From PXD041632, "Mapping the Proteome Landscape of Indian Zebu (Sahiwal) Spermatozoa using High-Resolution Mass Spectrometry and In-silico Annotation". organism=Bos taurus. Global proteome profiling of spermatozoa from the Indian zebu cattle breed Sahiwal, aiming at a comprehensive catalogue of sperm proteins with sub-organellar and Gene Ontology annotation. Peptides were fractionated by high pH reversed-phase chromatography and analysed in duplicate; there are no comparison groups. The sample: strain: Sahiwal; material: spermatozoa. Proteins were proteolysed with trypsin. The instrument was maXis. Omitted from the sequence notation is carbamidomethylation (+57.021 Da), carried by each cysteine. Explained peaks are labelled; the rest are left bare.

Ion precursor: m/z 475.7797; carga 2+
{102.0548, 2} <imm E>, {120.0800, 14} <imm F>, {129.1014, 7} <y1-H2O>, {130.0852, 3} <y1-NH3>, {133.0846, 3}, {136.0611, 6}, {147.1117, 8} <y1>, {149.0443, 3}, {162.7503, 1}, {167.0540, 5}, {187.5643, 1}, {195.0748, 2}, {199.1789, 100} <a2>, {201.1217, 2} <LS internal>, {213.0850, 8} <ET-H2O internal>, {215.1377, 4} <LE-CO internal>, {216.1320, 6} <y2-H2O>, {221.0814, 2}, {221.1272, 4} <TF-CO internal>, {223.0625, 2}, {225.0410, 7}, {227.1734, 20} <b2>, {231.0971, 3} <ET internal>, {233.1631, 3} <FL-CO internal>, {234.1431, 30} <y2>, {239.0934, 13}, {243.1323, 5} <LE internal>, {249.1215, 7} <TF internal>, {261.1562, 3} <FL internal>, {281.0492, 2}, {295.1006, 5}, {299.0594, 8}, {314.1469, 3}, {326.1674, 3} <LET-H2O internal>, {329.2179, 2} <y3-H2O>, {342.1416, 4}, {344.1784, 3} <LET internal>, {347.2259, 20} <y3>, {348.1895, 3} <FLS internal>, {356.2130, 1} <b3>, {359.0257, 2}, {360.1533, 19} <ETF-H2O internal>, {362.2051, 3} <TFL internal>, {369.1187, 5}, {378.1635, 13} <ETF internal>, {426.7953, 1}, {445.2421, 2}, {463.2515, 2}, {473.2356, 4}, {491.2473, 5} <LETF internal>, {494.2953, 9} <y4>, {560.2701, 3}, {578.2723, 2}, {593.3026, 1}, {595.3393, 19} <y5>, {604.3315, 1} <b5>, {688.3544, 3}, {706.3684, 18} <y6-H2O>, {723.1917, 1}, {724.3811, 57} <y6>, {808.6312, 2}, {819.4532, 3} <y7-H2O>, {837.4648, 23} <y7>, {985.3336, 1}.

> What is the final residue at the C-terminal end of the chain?
Lysine [K].

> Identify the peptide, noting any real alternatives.
LLETFLSK, probability 0.99

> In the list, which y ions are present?
y1, y2, y3, y4, y5, y6 and y7.